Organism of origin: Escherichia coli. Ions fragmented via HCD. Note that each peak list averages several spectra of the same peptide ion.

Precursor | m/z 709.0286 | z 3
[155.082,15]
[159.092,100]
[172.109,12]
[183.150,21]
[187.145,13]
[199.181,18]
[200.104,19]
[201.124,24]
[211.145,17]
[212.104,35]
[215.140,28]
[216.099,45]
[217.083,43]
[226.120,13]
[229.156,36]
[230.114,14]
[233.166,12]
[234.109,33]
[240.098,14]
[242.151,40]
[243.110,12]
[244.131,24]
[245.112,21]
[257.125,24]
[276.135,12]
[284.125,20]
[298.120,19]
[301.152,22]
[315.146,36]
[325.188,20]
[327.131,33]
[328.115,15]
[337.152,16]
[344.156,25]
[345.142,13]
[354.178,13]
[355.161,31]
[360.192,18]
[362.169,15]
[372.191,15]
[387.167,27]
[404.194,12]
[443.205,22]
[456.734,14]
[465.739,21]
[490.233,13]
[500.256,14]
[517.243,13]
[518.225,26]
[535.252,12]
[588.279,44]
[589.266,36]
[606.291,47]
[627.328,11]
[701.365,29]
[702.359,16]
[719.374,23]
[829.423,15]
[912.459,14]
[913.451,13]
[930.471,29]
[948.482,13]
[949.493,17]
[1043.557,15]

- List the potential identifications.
    QATAYALQTLWQQFLQNT, 0.99

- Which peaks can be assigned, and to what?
  234.109	y2
362.169	y3
200.104	b2
301.152	b3
372.191	b4
535.252	b5
606.291	b6
719.374	b7
948.482	b9
216.099	y2-H2O
217.083	y2-NH3
344.156	y3-H2O
345.142	y3-NH3
284.125	b3-NH3
354.178	b4-H2O
355.161	b4-NH3
517.243	b5-H2O
518.225	b5-NH3
588.279	b6-H2O
589.266	b6-NH3
701.365	b7-H2O
829.423	b8-H2O
930.471	b9-H2O
1043.557	b10-H2O
172.109	a2
187.145	TL-CO internal
212.104	QT-H2O internal
215.140	TL internal
226.120	ATA-H2O internal
230.114	QT internal
242.151	LQ internal
243.110	QN internal
244.131	ATA internal
257.125	QQ internal
276.135	QF internal
315.146	WQ internal
404.194	QQF internal
443.205	WQQ internal
159.092	imm W
702.359	b7-H2O M+1

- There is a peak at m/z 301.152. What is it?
  The peak at m/z 301.152 is the ion b3, which here means the first 3 residues (QAT), charge 1+.